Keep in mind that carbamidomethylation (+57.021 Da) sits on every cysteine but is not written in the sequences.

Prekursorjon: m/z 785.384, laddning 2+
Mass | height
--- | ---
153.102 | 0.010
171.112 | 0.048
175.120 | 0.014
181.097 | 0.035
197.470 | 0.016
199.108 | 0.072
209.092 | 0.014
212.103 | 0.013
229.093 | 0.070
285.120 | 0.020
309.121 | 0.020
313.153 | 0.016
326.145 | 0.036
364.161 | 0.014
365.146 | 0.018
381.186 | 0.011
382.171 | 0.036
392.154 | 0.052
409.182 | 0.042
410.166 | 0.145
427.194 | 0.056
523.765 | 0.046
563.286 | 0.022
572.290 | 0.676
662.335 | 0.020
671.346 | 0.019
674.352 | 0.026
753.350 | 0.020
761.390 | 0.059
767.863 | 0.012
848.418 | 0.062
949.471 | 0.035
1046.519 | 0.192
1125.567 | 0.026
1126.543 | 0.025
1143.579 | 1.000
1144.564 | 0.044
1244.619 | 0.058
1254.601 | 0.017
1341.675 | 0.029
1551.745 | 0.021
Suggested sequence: GGNPTPPTSSGSNAGLR, confident
Modified residues: none; Formula: C63H104N22O25; Calculated monoisotopic mass: 1568.7543 Da; Bond coverage: 9 of 16; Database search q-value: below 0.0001; Protein match: Myosin class II heavy chain (SMACR_05260, A0A8S8ZPH4); Position in protein: 1887-1903; Protein's organism: Sordaria macrospora; Observed mass: 1568.753 Da; Residues the ladder does not order: G1-N3, G11-L16
Marked peaks: 1143.579 = y12; 572.290 = y12²⁺; 1046.519 = y11; 410.166 = b5-NH3; 199.108 = PT internal; 229.093 = b3; 848.418 = y9; 761.390 = y8; 1244.619 = y13; 427.194 = b5; 171.112 = GL internal; 523.765 = y11²⁺; 409.182 = b5-H2O; 326.145 = b4; 949.471 = y10; 181.097 = PT-H2O internal; 1341.675 = y14; 674.352 = y7; 1125.567 = y12-H2O; 1126.543 = y12-NH3; 563.286 = y12-H2O²⁺; 662.335 = y14-H2O²⁺; 309.121 = b4-NH3; 671.346 = y14²⁺; 313.153 = NPT internal; 175.120 = y1; 212.103 = NP internal

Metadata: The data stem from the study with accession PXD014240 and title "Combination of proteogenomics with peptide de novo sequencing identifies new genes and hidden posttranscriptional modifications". Sampled organism(s): Sordaria macrospora. Experimental condition: strain: R19027 (wild type); genotype: wild type; genome: PRJNA391581; material: mycelium; time: 7 days; medium: BMM liquid medium; method: trypsin digestion, pH 8. Proteolytic enzyme: trypsin.